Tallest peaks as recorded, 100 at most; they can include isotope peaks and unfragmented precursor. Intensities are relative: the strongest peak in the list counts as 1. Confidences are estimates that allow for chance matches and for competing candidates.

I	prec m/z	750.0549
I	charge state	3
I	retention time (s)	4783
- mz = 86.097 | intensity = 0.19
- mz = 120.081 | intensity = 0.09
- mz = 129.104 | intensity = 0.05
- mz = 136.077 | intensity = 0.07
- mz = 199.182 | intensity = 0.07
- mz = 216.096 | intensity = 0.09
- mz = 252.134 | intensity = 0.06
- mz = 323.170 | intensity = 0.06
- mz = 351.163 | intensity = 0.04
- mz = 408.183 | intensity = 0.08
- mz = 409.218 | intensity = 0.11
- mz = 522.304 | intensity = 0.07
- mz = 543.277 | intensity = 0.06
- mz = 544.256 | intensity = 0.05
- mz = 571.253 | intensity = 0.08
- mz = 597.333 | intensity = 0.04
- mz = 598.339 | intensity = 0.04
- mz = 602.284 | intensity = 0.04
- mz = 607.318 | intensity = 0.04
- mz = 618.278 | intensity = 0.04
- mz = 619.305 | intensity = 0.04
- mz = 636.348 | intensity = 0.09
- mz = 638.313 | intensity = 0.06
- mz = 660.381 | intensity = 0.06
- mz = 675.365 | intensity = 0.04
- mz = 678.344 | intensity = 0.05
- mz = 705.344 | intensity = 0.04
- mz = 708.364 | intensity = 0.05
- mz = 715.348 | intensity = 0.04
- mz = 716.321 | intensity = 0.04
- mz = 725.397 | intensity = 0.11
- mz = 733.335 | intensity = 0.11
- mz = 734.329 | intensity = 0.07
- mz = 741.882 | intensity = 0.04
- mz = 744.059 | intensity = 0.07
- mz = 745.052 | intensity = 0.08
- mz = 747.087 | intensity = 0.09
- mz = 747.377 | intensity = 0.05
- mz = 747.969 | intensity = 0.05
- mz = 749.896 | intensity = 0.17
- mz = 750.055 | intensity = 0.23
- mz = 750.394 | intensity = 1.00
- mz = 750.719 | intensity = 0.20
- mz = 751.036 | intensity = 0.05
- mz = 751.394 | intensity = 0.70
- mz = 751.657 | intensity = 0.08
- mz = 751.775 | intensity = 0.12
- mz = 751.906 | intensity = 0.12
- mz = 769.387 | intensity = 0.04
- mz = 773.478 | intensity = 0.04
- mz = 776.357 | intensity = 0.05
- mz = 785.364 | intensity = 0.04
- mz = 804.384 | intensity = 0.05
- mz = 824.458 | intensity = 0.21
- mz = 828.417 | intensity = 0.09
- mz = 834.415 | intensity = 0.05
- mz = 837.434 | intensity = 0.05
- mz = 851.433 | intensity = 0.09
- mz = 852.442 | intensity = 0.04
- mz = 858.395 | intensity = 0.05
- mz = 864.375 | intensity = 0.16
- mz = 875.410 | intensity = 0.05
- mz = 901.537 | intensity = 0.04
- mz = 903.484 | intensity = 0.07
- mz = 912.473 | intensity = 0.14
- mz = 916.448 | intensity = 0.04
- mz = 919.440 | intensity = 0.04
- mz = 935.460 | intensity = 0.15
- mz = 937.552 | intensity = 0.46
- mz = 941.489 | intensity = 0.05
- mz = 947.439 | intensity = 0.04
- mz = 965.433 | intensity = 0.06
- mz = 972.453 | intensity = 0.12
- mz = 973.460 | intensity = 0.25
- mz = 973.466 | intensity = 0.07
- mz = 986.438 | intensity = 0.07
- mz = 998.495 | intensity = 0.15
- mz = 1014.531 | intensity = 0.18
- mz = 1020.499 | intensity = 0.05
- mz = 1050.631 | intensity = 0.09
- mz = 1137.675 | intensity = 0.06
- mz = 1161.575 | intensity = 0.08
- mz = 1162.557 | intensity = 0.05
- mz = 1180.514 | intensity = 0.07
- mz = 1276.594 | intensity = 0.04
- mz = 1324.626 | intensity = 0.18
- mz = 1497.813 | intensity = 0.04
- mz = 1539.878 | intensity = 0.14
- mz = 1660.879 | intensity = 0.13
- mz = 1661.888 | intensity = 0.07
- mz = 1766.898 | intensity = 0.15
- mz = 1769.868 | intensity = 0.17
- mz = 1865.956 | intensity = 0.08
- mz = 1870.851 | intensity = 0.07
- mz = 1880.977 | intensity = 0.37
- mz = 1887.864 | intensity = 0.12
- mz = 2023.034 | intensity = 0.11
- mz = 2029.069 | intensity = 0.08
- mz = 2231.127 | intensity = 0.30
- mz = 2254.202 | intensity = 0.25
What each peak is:
597.333 y5
725.397 y6 +Q
824.458 y7 +V
937.552 y8 +L
1050.631 y9 +I
1137.675 y10 +S
1497.813 y13 +MTQ
1660.879 y14 +Y
912.473 y15^2+ +Y
1880.977 y16 +G
2023.034 y18 +AA
129.104 y1-H2O
708.364 y6-NH3
675.365 y12-NH3^2+
903.484 y15-H2O^2+
351.163 b4-NH3
408.183 b5-NH3
571.253 b6-NH3
733.335 b7-H2O
734.329 b7-NH3
864.375 b8-H2O
965.433 b9-H2O
1180.514 b11-H2O
744.059 parent-H2O^3+
750.055 parent^3+
86.097 L/I immonium
136.077 Y immonium
1661.888 y14 13C
Top candidate: QPAAGYYMTQSILVQEHALK (confidence 0.95)
Calculated monoisotopic mass: 2247.1358 Da
Precursor error: +3.1 ppm
Explained intensity: 30%
Bond coverage: 11 of 19
Measured neutral mass: 2247.143 Da
Order not shown by the fragments: Q1-P2, M8-Q10, E16-K20

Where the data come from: Origin (species): Pseudomonas fluorescens. Pseudomonas fluorescens isolates from an apple packhouse that inhibit Listeria on solid media were profiled by whole-cell lysate proteomics to compare secretion system proteins, especially the type VI secretion system, among strains. Four strains were analysed. Conditions of this sample: material: cells; medium: BHI broth; time: 24 h growth; extract: whole-cell lysate, tryptic digest. enzyme=trypsin. Acquired on TripleTOF 6600.